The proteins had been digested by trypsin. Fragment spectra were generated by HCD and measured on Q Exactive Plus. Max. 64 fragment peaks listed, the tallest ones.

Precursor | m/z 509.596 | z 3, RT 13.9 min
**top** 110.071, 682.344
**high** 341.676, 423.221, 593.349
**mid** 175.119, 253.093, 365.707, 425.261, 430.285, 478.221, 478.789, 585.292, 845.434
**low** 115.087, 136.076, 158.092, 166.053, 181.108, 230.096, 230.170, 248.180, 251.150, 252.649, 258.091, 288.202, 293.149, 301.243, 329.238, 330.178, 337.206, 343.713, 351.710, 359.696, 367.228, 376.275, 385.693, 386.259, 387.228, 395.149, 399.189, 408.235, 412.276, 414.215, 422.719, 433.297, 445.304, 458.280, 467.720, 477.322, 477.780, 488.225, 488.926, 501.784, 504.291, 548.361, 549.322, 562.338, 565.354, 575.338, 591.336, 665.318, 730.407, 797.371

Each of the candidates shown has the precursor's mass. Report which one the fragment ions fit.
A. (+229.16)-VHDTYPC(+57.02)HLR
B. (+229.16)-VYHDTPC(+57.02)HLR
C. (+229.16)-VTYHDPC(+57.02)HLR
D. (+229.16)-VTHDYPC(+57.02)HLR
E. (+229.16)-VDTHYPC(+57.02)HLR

Best fit: C
The counts of b and y ions that match are 10 for A, 10 for B, 17 for C, 11 for D and 10 for E.

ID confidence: confident
Explained peaks: 110.071 is H immonium, 682.344 is y5, 593.349 is b3, 423.221 is b5++, 341.676 is y5++, 175.119 is y1, 430.285 is b2, 365.707 is b4++, 253.093 is int(HD), 585.292 is y4, 845.434 is b5, 425.261 is y3, 565.354 is a3, 136.076 is Y immonium, 230.170 is intact tag, 329.238 is b1, 575.338 is b3-H2O, 797.371 is y6, 288.202 is y2, 665.318 is y5-NH3, 399.189 is y6++, 730.407 is b4, 395.149 is int(PC(+57.02)H), 301.243 is a1, 467.720 is y7++, 230.096 is int(PC(+57.02)-CO), 414.215 is b5-H2O++, 258.091 is int(PC(+57.02)), 158.092 is y1-NH3, 293.149 is y4++, 408.235 is y3-NH3, 412.276 is b2-H2O, 251.150 is int(HL)